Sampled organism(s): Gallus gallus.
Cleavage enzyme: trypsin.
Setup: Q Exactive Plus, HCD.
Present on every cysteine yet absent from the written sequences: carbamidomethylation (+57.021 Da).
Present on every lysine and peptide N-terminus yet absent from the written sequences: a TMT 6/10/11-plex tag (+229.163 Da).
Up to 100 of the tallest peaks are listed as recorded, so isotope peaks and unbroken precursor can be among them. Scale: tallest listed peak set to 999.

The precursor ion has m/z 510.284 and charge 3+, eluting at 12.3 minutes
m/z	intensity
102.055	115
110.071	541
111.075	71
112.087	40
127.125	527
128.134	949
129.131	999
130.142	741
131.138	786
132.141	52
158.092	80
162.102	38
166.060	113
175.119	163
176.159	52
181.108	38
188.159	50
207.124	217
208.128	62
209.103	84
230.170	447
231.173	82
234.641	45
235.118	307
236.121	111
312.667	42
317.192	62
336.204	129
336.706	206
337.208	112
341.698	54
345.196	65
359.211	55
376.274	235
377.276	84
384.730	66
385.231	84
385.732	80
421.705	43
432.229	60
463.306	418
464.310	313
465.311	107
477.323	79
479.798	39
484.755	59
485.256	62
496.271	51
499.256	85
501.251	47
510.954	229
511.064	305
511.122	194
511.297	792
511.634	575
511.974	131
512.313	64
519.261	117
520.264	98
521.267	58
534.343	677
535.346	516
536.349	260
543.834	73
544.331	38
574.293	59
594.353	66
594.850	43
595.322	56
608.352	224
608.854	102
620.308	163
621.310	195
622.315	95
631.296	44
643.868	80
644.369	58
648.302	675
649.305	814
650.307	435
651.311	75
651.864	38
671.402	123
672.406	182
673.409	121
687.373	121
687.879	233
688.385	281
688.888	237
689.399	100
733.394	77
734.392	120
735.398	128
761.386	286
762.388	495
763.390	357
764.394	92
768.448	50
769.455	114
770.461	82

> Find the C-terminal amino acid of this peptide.
Lysine, written K.

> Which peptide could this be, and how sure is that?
{"DSSELPHASK": 0.99}

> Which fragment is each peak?
129.13 -> reporter; 128.13 -> reporter; 131.14 -> reporter; 130.14 -> reporter; 534.34 -> y3; 648.30 -> b4; 110.07 -> Imm-H; 127.13 -> reporter; 230.17 -> tag ion; 463.31 -> y2; 761.39 -> b5; 376.27 -> y1; 620.31 -> a4; 336.20 -> y4++; 671.40 -> y4; 519.26 -> b3; 102.06 -> Imm-E; 377.28 -> y1 M+1; 231.17 -> tag ion M+1; 733.39 -> a5; 111.08 -> Imm-H M+1; 384.73 -> y5++; 345.20 -> b1; 432.23 -> b2; 132.14 -> reporter M+1; 768.45 -> y5; 501.25 -> b3-H2O

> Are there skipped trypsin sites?
It has none.

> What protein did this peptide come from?
phosphatidylinositol-3,4,5-trisphosphate 5-phosphatase (INPP5D, A0A8V0ZTL7), residues 1191 to 1200.